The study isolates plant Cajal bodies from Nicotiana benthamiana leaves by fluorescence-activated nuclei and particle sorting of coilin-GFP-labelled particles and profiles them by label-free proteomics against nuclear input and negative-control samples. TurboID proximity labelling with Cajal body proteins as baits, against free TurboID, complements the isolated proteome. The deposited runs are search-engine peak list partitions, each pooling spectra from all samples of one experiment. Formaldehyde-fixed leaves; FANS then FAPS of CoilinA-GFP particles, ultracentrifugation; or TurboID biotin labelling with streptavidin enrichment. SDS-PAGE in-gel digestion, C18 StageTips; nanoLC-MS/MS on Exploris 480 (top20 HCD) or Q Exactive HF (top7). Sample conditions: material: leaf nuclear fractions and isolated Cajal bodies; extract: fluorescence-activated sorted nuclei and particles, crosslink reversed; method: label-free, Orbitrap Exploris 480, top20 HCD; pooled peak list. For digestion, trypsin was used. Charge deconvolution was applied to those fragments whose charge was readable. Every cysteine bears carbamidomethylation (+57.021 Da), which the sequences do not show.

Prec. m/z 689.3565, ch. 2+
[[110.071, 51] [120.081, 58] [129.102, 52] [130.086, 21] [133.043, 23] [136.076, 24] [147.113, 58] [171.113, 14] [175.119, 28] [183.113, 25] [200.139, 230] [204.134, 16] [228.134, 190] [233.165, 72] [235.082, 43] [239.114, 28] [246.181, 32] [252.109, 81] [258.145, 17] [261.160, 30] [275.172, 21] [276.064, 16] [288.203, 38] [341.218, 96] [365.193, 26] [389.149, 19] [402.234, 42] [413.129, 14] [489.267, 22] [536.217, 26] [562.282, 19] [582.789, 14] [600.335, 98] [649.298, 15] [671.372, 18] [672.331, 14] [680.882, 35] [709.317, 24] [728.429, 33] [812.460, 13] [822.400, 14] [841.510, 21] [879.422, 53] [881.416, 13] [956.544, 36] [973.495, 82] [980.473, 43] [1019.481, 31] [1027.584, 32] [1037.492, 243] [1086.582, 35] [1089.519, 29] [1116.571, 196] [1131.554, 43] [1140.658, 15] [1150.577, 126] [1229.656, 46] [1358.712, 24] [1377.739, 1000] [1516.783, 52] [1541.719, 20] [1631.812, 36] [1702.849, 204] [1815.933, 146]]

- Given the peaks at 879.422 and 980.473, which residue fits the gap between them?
  gap=101.051; residue=threonine (T); residue mass=101.048

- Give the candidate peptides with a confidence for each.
  1) NLIGTGIM[Oxidation]TADQK (99%)

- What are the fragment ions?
  y1 = 147.113, y2 = 275.172, y5 = 562.282, y6 = 709.317, y7 = 822.400, y8 = 879.422, y9 = 980.473, y10 = 1037.492, y11 = 1150.577, b2 = 228.134, b3 = 341.218, y1-18 = 129.102, y1-17 = 130.086, y2-17 = 258.145, y10-64 = 973.495, y10-18 = 1019.481, y11-64 = 1086.582, a2 = 200.139

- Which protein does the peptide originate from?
  Splicing regulatory glutamine/lysine-rich protein 1 isoform X1 (LOC104228047, A0A1U7WVN5, Nicotiana sylvestris), residues 386 to 398; it is shared, with other genes numbering 1.

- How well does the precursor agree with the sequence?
  The deviation from the calculated m/z of 689.3558 is +1.1 ppm.

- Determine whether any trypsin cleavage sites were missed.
  The peptide contains none.